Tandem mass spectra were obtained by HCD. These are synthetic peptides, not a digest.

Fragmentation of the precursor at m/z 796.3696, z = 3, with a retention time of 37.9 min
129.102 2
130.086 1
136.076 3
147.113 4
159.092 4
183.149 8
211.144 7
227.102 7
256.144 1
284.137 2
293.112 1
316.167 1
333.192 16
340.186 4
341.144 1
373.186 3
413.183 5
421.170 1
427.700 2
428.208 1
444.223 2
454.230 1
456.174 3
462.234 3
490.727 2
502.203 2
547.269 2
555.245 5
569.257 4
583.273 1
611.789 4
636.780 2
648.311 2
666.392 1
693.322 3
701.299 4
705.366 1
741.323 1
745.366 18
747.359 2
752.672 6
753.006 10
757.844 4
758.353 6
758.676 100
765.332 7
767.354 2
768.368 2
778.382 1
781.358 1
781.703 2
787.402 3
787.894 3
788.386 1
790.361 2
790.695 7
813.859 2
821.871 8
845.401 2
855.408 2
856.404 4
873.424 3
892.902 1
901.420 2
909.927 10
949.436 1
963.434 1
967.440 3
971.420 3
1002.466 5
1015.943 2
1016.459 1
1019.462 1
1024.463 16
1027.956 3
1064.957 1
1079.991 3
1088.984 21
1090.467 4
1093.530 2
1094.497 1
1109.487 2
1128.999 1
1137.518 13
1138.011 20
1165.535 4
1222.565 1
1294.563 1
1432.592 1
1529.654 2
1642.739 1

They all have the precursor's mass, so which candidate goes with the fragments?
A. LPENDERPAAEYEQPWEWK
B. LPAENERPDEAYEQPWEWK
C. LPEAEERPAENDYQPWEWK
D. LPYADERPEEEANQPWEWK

Answer A: LPENDERPAAEYEQPWEWK.

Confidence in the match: 99%
Assignments: y1+ (147.113) | y2+ (333.192) | y3+ (462.234) | y4+ (648.311) | y5+ (745.366) | y5++ (373.186) | y6+ (873.424) | y7+ (1002.466) | y8+ (1165.535) | y8++ (583.273) | y9+ (1294.563) | y12++ (767.354) | y13++ (845.401) | y14++ (909.927) | y15++ (967.440) | y16++ (1024.463) | y17++ (1088.984) | y18++ (1137.518) | y18+++ (758.676) | b2+ (211.144) | b3+ (340.186) | b4+ (454.230) | b5+ (569.257) | b7++ (427.700) | b10+ (1093.530) | b10++ (547.269) | b11+ (1222.565) | b11++ (611.789) | b12++ (693.322) | b13++ (757.844) | b14+ (1642.739) | b14++ (821.871) | b16++ (963.434) | b17++ (1027.956) | y1-H2O+ (129.102) | y1-NH3+ (130.086) | y2-NH3+ (316.167) | y3-H2O+ (444.223) | y6-H2O+ (855.408) | y6-NH3+ (856.404) | y6-H2O++ (428.208) | y12-H2O++ (758.353) | y14-NH3++ (901.420) | y16-NH3++ (1015.943) | y17-H2O++ (1079.991) | y18-NH3++ (1128.999) | a2+ (183.149) | p-H2O+++ (790.361) | p-NH3+++ (790.695) | internal PE (227.102) | internal PW-CO (256.144) | internal PW (284.137) | internal EY (293.112) | internal PEN (341.144) | internal PWE (413.183) | internal YEQ (421.170) | internal PEND (456.174) | immonium Y (136.076) | immonium W (159.092) | y18++ isotope (1138.011)